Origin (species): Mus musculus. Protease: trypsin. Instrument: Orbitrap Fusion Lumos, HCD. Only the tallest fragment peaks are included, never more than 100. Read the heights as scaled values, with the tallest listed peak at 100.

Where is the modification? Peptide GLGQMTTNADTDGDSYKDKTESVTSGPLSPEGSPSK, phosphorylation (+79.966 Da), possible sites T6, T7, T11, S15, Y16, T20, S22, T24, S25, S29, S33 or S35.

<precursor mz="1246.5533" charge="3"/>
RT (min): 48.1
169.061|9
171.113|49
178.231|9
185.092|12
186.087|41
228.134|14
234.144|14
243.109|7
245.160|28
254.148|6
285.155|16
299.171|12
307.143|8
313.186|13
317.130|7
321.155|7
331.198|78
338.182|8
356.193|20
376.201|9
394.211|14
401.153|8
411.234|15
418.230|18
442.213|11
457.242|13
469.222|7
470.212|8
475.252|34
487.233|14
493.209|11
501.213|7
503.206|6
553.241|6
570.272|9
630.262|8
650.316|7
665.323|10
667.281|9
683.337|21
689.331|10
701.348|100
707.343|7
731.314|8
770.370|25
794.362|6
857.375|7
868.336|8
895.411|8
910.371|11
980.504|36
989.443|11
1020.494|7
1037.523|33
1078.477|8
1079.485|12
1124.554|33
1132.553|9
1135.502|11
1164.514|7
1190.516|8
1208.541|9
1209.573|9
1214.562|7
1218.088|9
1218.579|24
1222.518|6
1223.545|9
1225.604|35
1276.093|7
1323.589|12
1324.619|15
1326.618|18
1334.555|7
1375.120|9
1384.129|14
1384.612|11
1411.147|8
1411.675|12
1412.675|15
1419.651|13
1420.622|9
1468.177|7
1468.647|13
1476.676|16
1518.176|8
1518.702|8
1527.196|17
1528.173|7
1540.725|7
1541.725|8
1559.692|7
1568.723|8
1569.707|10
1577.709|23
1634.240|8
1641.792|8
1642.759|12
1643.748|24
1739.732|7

Result: site S29, GLGQMTTNADTDGDSYKDKTESVTSGPLS(+79.97)PEGSPSK. S29, not S25, is consistent with y8 at 868.336, y10 at 1078.477 and y11 at 1135.502. There is a fit between y4 at 418.230, y5 at 475.252 and y7 at 701.348 and S29, and none between y4 at 418.230, y5 at 475.252 and y7 at 701.348 and S33. What is seen for y8 at 868.336, y10 at 1078.477 and y11 at 1135.502 fits S29 and does not fit T24.

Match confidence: 99%
Ion assignments: 234.144 y2 +SK; 331.198 y3 +P; 418.230 y4 +S; 475.252 y5 +G; 701.348 y7 +PE; 868.336 y8 +S(+79.97); 1078.477 y10 +PL; 1135.502 y11 +G; 1323.589 y13 +TS; 1375.120 y26++; 171.113 b2 +GL; 228.134 b3 +G; 356.193 b4 +Q; 487.233 b5 +M; 689.331 b7 +TT; 989.443 b10 +NAD; 313.186 y3-H2O; 457.242 y5-H2O; 683.337 y7-H2O; 770.370 y8-H3PO4; 980.504 y10-H3PO4; 1037.523 y11-H3PO4; 1124.554 y12-H3PO4; 1225.604 y13-H3PO4; 1641.792 y17-H3PO4; 1218.088 y24-H3PO4++; 1642.759 y32-H3PO4++; 338.182 b4-H2O; 469.222 b5-H2O; 470.212 b5-NH3; 570.272 b6-H2O; 857.375 b9-NH3; 1518.702 b30-H3PO4++; 185.092 int(SP); 186.087 int(GQ); 299.171 int(LGQ); 317.130 int(GQM)